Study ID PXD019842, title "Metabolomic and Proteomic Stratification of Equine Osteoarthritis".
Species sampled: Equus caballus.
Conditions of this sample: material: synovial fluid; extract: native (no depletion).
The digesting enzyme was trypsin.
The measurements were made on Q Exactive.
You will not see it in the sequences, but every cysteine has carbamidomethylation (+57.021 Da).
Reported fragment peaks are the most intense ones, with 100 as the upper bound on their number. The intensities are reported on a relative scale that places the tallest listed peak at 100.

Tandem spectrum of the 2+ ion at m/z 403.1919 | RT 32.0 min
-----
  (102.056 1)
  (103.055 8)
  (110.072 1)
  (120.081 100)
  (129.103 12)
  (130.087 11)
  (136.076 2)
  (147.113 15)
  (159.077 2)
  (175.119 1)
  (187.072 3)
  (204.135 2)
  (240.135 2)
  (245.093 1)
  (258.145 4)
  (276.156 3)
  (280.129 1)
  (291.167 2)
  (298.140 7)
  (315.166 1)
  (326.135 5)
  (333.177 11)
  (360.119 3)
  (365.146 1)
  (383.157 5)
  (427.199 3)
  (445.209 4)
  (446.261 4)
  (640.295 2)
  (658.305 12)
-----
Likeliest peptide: FN[Ammonia-loss]DLGEK - moderate
Precursor neutral mass: 804.369 Da
Ions assigned: 102.056 -> immonium E | 120.081 -> immonium F | 129.103 -> y1-H2O | 130.087 -> y1-NH3 | 147.113 -> y1 | 159.077 -> int. GE-CO | 187.072 -> int. GE | 245.093 -> b2 | 258.145 -> y2-H2O | 276.156 -> y2 | 315.166 -> y3-H2O | 326.135 -> int. N[Ammonia-loss]DL | 333.177 -> y3 | 360.119 -> b3 | 383.157 -> int. N[Ammonia-loss]DLG | 446.261 -> y4 | 640.295 -> y6-H2O | 658.305 -> y6